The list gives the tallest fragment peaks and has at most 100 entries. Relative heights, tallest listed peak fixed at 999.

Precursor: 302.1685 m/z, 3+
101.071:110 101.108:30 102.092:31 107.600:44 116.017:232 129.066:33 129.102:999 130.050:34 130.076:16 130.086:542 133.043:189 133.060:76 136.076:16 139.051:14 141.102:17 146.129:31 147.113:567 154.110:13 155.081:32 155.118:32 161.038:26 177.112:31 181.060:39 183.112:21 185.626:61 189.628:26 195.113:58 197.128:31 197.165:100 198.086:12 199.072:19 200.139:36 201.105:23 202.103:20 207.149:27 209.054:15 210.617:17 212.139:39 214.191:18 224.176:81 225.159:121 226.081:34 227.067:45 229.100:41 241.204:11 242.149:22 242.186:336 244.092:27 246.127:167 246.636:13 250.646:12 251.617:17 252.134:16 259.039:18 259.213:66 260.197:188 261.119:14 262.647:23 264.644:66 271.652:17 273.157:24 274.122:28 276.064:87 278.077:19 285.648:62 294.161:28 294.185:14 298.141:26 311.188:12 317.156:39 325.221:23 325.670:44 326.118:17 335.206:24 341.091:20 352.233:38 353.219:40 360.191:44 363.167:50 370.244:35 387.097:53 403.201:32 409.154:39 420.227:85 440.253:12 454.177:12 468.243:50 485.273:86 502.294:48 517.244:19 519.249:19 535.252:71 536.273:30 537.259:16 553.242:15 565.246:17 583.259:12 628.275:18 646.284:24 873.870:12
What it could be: {"KLQDC[+57.0215]IK": "99%"}
Modified residues: carbamidomethylation on C5
Formula: C38H69N11O12S
Calculated monoisotopic mass: 903.4848 Da
Matched intensity: 60%
Backbone bonds with an ion: 5 of 6
Source protein: Complement component C9 (c9, A0A1S3LT49)
Location: 374-380
Organism: Salmo salar
Measured neutral mass: 903.484 Da
Residues whose order the peaks leave open: K1-L2
Annotation: imm Q 101.071, a1 101.108, y1-18 129.102, y1-17 130.086, imm C(cam) 133.043, y1 147.113, b3-17^2+ 177.112, b3^2+ 185.626, y3-17^2+ 202.103, y3^2+ 210.617, a2 214.191, b2-18 224.176, b2-17 225.159, b2 242.186, y2 260.197, b3-18 352.233, b3-17 353.219, b3 370.244, y3-17 403.201, y3 420.227, b4-17 468.243, b4 485.273, y4-18 517.244, y4 535.252, b5-17 628.275, y5-17 646.284

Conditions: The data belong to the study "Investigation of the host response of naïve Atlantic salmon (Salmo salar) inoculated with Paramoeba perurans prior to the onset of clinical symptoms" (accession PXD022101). The sample material stems from Salmo salar. Conditions of this sample: material: blood serum. Proteolysis: trypsin. Fragmentation was carried out by HCD, with Q Exactive as the instrument.